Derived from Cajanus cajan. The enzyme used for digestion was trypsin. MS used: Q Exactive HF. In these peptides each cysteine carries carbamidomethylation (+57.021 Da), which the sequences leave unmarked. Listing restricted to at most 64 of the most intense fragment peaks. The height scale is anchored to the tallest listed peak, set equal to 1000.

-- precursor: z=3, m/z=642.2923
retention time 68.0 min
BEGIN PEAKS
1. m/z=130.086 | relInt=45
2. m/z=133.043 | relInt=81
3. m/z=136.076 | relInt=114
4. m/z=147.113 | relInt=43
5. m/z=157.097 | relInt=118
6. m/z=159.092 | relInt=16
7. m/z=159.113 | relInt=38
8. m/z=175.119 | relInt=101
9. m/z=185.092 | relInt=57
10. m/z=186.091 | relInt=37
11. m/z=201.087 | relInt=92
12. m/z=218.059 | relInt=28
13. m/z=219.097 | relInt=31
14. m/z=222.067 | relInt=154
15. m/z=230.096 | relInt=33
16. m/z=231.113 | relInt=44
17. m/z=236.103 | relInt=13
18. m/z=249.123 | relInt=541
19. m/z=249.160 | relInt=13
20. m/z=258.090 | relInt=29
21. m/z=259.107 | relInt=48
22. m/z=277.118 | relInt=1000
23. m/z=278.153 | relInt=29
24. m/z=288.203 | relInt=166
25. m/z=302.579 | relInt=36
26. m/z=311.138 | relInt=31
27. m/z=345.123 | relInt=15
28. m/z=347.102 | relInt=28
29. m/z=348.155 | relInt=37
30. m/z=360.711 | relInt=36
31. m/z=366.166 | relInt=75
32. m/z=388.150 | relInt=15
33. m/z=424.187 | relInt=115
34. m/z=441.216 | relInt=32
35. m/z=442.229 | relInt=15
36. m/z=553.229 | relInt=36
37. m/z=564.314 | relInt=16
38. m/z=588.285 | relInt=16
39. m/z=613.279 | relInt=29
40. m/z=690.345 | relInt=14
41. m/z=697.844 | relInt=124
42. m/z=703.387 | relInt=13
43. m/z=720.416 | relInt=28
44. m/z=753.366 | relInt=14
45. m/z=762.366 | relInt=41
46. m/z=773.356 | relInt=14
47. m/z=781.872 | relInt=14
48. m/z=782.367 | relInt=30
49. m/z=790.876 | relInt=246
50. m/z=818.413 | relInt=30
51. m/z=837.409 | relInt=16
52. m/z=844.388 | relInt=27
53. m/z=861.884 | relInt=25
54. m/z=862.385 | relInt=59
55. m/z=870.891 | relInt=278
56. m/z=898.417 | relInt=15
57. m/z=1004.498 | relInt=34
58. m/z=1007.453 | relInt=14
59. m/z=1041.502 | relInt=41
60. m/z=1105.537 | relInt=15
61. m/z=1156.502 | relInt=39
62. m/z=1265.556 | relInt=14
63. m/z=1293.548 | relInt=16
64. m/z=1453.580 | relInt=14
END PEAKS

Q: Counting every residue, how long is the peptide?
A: 16 residues long.

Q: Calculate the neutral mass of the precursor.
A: Neutral mass = 3 × (m/z − 1.00728) = 1923.855 Da.

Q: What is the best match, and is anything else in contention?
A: SPCGEGTNTWDRFELR [confident, 99%]

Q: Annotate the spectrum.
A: Imm-C(cam) = 133.04, a(2) = 157.10, Imm-W = 159.09, y(1) = 175.12, b(2) = 185.09, y(2) = 288.20, b(3) = 345.12, internal-CGE = 347.10, y(5) 2+ = 360.71, y(4) = 564.31, y(15) 3+ = 613.28, y(11) 2+ = 697.84, y(5)-NH3 = 703.39, y(5) = 720.42, y(12)-H2O 2+ = 753.37, y(12) 2+ = 762.37, y(13)-H2O 2+ = 781.87, y(13)-NH3 2+ = 782.37, y(13) 2+ = 790.88, y(6)-NH3 = 818.41, y(14)-H2O 2+ = 861.88, y(14)-NH3 2+ = 862.39, y(14) 2+ = 870.89, y(7)-NH3 = 1004.50, y(8)-NH3 = 1105.54